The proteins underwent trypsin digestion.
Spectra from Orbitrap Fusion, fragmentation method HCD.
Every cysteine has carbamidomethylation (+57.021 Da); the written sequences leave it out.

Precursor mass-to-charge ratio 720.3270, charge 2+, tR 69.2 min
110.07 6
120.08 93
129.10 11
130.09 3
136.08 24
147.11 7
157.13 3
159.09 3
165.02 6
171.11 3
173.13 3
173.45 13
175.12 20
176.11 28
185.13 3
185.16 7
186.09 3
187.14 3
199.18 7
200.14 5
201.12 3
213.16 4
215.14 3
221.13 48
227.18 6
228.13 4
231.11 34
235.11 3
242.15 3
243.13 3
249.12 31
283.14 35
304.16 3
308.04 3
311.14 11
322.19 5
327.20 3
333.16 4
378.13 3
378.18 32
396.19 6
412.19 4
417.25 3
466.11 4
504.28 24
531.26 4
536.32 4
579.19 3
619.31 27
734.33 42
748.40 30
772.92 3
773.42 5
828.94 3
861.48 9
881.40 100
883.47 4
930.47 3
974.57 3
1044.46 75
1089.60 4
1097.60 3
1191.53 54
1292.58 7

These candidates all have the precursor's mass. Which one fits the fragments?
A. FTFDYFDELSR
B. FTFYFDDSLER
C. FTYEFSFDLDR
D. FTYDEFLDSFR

B

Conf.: 0.99
Fragment annotation: 175.12 -> y1; 304.16 -> y2; 417.25 -> y3; 504.28 -> y4; 619.31 -> y5; 734.33 -> y6; 881.40 -> y7; 1044.46 -> y8; 1191.53 -> y9; 1292.58 -> y10; 249.12 -> b2; 396.19 -> b3; 231.11 -> b2-H2O; 378.18 -> b3-H2O; 221.13 -> a2; 173.13 -> internal SL-CO; 201.12 -> internal SL; 215.14 -> internal LE-CO; 243.13 -> internal LE; 283.14 -> internal FY-CO; 311.14 -> internal FY; 378.13 -> internal FDD; 412.19 -> internal TFY; 120.08 -> immonium F; 136.08 -> immonium Y